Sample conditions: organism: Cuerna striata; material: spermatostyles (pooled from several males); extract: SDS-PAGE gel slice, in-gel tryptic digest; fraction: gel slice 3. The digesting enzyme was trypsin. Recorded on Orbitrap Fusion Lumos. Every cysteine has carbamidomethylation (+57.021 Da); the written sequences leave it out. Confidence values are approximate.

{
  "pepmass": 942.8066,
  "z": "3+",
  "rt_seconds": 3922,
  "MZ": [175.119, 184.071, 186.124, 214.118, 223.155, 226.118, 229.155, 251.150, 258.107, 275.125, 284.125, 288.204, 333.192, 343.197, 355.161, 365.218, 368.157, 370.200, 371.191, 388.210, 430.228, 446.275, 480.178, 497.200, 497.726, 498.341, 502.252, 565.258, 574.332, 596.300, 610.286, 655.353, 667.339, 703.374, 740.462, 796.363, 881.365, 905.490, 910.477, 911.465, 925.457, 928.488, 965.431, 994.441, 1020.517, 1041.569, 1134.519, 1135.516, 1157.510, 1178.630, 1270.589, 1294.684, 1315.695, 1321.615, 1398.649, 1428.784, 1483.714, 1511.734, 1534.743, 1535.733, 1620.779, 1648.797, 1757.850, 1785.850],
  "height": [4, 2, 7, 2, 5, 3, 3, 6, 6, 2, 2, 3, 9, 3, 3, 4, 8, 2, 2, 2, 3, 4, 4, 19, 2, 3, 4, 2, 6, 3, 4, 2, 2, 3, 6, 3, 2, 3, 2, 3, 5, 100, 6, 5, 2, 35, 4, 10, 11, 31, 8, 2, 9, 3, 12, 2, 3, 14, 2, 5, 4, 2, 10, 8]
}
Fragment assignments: 175.12 = y1 | 333.19 = y3 | 446.28 = y4 | 574.33 = y5 | 703.37 = y6 | 928.49 = y8 | 1041.57 = y9 | 1178.63 = y10 | 1315.70 = y11 | 1428.78 = y12 | 881.37 = b8 | 994.44 = b9 | 497.73 = b9 2+ | 1157.51 = b10 | 1270.59 = b11 | 1398.65 = b12 | 1511.73 = b13 | 1648.80 = b14 | 1785.85 = b15 | 910.48 = y8-H2O | 911.47 = y8-NH3 | 1757.85 = a15 | 223.16 = internal-HL-CO | 226.12 = internal-PQ | 251.15 = internal-HL | 258.11 = internal-QE | 275.13 = internal-HH | 284.13 = internal-GPE | 355.16 = internal-PQE | 371.19 = internal-EQL | 388.21 = internal-LHH | 667.34 = internal-PQEQLA
Ranked matches:
#1 GCGPEKDHLYLQLHHLPQEQLASR 0.99
Intensity explained: 70%
Bond coverage: 14 of 23
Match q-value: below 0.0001
Precursor neutral mass: 2825.398 Da